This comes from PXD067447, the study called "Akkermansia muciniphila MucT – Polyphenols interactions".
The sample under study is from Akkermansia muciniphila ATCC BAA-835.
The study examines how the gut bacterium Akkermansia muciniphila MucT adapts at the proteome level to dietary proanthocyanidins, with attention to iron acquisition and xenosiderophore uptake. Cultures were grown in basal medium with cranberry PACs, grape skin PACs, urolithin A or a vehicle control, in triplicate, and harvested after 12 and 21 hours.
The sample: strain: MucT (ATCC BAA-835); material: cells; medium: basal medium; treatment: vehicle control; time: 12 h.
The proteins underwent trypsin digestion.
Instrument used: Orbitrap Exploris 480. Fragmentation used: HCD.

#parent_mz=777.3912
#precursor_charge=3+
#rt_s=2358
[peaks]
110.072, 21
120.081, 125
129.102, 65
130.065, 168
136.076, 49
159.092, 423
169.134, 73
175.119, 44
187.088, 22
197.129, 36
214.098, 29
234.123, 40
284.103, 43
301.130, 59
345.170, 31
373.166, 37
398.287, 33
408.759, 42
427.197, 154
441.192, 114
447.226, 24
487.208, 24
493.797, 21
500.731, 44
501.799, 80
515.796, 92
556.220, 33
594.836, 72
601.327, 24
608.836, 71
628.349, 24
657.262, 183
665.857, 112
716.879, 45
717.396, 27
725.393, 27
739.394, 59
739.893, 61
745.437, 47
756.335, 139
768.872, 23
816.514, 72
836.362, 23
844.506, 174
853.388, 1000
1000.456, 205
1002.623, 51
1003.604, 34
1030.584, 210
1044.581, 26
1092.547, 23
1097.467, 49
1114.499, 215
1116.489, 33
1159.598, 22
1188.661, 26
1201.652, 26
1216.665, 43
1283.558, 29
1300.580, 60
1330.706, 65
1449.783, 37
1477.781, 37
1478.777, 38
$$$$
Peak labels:
m/z 120.081: imm. F
m/z 136.076: imm. Y
m/z 159.092: imm. W
m/z 169.134: internal-PV-CO
m/z 175.119: y1
m/z 197.129: internal-PV
m/z 301.130: internal-WN
m/z 345.170: internal-WW-CO
m/z 373.166: internal-WW
m/z 398.287: b3
m/z 427.197: y7++
m/z 441.192: y3
m/z 447.226: internal-PSYV
m/z 487.208: internal-WWN
m/z 500.731: y8++
m/z 515.796: b8++
m/z 556.220: y4
m/z 608.836: b9++
m/z 657.262: y5
m/z 665.857: b10++
m/z 739.394: b11++
m/z 739.893: b11++ isotope
m/z 745.437: b6
m/z 756.335: y6
m/z 816.514: a7
m/z 836.362: y7-NH3
m/z 844.506: b7
m/z 853.388: y7
m/z 1000.456: y8
m/z 1030.584: b8
m/z 1097.467: y9-NH3
m/z 1114.499: y9
m/z 1188.661: a9
m/z 1216.665: b9
m/z 1283.558: y10-NH3
m/z 1300.580: y10
m/z 1330.706: b10
m/z 1449.783: a11
m/z 1477.781: b11
m/z 1478.777: b11 isotope
What it could be:
- IKRPSYVWWNFPVTDYCR (99%)
Formula: C111H156N28O26S | Theoretical neutral mass: 2329.1466 Da | Protein match: Hyalurononglucosaminidase (Amuc_0052, B2ULA9) | Precursor neutral mass: 2329.152 Da